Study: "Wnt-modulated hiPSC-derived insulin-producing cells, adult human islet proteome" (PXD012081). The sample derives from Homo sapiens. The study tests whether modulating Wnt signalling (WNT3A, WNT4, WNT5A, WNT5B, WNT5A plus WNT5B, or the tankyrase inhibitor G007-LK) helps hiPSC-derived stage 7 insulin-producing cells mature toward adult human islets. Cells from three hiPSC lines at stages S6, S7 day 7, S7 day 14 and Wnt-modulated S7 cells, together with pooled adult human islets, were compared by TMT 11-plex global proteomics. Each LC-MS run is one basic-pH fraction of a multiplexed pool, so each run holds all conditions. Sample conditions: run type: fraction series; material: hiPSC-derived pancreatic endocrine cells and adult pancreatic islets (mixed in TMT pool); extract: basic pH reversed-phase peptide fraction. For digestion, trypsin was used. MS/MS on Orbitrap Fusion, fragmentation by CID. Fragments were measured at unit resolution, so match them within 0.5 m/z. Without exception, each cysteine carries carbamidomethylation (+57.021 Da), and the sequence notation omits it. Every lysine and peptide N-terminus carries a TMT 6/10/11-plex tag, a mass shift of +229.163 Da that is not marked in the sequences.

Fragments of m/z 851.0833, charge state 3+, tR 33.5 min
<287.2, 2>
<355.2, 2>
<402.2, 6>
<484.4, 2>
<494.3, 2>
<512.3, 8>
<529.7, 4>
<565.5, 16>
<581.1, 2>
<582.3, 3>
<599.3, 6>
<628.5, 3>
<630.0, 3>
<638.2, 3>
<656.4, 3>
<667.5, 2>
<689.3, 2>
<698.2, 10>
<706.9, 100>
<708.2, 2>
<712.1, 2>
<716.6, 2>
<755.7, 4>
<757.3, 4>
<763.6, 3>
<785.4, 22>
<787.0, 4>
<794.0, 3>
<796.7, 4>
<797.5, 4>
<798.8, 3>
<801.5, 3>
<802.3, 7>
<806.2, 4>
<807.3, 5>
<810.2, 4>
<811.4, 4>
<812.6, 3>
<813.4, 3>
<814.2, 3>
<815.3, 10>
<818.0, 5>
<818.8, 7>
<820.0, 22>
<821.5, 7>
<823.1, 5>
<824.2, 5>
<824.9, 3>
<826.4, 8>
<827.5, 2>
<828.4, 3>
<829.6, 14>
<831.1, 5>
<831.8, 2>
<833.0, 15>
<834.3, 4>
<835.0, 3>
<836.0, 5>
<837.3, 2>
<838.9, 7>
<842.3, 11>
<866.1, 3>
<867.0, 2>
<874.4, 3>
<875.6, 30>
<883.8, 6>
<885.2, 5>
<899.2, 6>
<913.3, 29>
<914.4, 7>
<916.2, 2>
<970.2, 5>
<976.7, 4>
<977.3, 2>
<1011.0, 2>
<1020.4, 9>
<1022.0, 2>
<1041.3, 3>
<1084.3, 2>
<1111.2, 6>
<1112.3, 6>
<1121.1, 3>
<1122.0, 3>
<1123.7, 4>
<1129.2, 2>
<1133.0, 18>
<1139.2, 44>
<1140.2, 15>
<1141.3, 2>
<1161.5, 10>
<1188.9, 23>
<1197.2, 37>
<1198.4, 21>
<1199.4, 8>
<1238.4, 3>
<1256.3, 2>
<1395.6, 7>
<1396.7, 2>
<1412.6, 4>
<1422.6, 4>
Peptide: GPGASGEQPEPGEAAAGGAAEEARR (near certain)
Mods: only the fixed ones
Molecular formula: C101[13C]4H168N33[15N]O40
Calculated monoisotopic mass: 2550.2262 Da
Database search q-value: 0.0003
Protein: Golgi resident protein GCP60 (ACBD3, Q9H3P7)
Residues: 50-74
Organism: Homo sapiens
Stretches of unproven order: P2-A4, P9-E10, P11-E13, A14-G18, A19-E22, A23-R24
Identified fragments:
ion	m/z
y3	402.2
y7	802.3
y12++	565.5
y15	1412.6
y15++	706.9
y17++	820.0
y18++	883.8
y21++	1020.4
y24++	1133.0
b1	287.2
b4	512.3
b5	599.3
b6	656.4
b7	785.4
b8	913.3
b10	1139.2
b13	1422.6
b18++	875.6
b24++	1188.9
y8-NH3	842.3
b8 iso1	914.4
b10 iso1	1140.2